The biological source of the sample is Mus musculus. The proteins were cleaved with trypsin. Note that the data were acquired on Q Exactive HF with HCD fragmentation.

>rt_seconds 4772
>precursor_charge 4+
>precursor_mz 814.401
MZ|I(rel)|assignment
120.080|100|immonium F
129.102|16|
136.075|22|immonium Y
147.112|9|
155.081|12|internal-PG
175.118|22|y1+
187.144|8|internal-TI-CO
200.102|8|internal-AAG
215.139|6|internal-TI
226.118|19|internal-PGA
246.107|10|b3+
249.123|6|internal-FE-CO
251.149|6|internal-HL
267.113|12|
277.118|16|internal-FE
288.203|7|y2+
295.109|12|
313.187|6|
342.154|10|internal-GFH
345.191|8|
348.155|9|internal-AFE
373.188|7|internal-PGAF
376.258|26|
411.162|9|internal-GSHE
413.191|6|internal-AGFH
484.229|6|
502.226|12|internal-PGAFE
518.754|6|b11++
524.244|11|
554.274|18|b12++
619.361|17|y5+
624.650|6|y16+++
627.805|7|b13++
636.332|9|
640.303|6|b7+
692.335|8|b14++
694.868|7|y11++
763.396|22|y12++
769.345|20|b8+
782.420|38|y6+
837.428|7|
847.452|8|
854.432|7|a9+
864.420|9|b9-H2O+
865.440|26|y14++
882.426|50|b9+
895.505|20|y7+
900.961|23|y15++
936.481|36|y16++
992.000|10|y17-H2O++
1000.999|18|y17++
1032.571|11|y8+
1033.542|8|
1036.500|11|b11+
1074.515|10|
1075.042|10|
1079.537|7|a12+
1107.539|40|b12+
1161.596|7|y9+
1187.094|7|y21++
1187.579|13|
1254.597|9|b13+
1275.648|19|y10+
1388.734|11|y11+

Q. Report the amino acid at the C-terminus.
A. Arginine, symbol R.

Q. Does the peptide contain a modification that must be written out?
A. Negative.

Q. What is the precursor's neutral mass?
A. A neutral mass of 3253.575 Da follows from (m/z − 1.00728) × 4.

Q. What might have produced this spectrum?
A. SGTIGSHELPGAFEAAGFHLNEHLYSMIIR
Certainty: confident, 99%
Lower-ranked matches: none

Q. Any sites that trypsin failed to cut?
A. Zero.

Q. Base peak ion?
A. m/z 120.080 = immonium F; the immonium ion of phenylalanine.

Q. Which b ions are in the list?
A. b3, b7, b8, b9, b11, b12, b13 and b14.

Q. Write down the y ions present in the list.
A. y1, y2, y5, y6, y7, y8, y9, y10, y11, y12, y14, y15, y16, y17 and y21.